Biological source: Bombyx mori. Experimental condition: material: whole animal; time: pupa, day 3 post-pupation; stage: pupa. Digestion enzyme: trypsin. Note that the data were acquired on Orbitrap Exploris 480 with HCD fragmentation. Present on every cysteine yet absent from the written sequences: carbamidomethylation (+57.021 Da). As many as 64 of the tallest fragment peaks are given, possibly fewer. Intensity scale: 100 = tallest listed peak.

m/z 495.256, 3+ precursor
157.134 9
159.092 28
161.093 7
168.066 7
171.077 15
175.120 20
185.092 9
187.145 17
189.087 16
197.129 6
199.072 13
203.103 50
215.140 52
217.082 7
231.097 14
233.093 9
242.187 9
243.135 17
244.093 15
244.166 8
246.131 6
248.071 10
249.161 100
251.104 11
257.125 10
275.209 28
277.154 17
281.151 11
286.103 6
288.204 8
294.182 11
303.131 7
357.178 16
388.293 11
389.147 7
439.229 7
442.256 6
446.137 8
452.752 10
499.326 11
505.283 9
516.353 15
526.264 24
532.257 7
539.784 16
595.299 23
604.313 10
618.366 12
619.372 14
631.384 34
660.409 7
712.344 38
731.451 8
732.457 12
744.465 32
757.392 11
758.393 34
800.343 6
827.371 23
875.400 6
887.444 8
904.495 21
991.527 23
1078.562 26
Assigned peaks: 249.16 [a2] | 275.21 [y2] | 277.15 [b2] | 357.18 [internal LDQ] | 388.29 [y3] | 452.75 [y7++] | 499.33 [y4-NH3] | 516.35 [y4] | 539.78 [y9++] | 595.30 [y10-H2O++] | 631.38 [y5] | 744.47 [y6] | 904.50 [y7] | 991.53 [y8] | 1078.56 [y9]
Shortlist:
- YLESSCLDQLKK, 99%
Formula: C64H106N16O22S
Calculated monoisotopic mass: 1482.7388 Da
Backbone bonds with an ion: 9 of 11
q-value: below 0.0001
Protein: Alcohol dehydrogenase (A0A8R2LXB5)
Precursor neutral mass: 1482.746 Da
Order not fixed by the main ion series: Y1-L2
Likely also present: YDWSYTR [z=2] - 175.12 [y1] | 439.23 [y3] | 526.26 [y4] | 712.34 [y5] | 827.37 [y6]